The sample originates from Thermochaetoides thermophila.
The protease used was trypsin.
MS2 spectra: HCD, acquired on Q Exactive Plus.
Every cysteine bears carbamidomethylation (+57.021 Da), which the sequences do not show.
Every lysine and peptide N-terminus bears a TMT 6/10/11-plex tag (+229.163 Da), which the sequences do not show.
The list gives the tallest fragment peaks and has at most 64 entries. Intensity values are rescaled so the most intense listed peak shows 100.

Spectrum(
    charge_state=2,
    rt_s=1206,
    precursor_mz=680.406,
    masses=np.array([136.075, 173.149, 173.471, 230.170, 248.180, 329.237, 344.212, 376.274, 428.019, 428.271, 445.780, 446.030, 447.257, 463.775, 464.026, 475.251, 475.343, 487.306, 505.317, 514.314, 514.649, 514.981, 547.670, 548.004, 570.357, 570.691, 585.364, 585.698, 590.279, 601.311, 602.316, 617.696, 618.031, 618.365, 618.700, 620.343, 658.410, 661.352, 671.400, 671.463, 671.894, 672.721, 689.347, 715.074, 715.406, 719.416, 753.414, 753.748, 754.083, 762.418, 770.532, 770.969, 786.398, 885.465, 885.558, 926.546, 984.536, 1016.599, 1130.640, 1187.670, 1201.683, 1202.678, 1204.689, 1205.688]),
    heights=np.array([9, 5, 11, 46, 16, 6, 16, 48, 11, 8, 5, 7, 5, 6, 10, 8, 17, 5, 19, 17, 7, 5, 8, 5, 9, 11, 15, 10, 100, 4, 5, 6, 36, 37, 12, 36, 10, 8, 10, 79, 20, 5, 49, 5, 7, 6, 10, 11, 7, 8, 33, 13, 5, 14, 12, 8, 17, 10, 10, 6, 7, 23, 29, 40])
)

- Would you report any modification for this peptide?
  Nope.

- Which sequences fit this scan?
  - NMDVPVVK | 99%

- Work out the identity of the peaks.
  230.170 cleaved tag, 344.212 b1, 376.274 y1, 447.257 a2, 475.251 b2, 475.343 y2, 590.279 b3, 661.352 a4, 671.400 p-H2O^2, 671.463 y4, 671.894 p-NH3^2, 689.347 b4, 770.532 y5, 786.398 b5, 885.465 b6, 885.558 y6, 984.536 b7, 1016.599 y7

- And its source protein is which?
  Eukaryotic translation initiation factor 5A (CTHT_0029800, G0S8G5, Chaetomium thermophilum), residues 82 to 89.